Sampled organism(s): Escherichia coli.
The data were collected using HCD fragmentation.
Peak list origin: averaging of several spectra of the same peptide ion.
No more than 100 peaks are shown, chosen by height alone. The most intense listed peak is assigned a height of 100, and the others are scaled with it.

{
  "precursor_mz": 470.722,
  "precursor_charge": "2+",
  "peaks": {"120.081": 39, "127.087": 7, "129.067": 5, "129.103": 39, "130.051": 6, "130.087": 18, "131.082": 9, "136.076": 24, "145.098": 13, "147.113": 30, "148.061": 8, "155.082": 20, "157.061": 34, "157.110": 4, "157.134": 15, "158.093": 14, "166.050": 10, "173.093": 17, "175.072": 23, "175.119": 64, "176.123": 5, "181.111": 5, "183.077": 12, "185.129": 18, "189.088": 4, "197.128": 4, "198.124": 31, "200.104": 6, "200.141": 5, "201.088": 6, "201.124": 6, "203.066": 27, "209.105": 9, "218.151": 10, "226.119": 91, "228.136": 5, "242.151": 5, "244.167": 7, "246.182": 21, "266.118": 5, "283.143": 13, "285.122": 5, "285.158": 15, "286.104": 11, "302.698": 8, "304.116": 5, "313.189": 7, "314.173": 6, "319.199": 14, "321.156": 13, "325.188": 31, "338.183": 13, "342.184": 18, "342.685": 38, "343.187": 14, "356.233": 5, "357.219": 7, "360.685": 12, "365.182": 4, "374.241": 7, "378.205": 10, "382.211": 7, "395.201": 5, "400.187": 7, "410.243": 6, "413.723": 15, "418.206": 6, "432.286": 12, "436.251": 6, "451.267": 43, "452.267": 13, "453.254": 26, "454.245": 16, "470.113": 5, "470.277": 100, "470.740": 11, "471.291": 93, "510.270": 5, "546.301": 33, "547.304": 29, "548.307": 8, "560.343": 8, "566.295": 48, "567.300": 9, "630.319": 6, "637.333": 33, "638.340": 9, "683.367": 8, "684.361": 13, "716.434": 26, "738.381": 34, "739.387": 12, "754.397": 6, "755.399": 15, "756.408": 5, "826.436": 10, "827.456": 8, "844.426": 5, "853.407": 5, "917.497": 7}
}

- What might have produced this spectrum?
  SDTADLYR
Posterior probability: 99%

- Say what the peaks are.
  y(1)	175.12
y(4)	566.30
y(3)	451.27
y(6)	738.38
y(5)	637.33
b(2)	203.07
imm Y	136.08
a(2)	175.07
y(1)-NH3	158.09
y(2)	338.18
y(2)-NH3	321.16
y(3) isotope	452.27
y(6)-H2O^2+	360.69
y(6) isotope	739.39
b(3)-H2O	286.10
y(4) isotope	567.30
y(5) isotope	638.34
y(7)-H2O^2+	418.21
y(1) isotope	176.12
b(3)	304.12
y(7)	853.41
y(1)-H2O	157.11

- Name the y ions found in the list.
  y1, y2, y3, y4, y5, y6 and y7.

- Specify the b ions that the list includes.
  b2 and b3.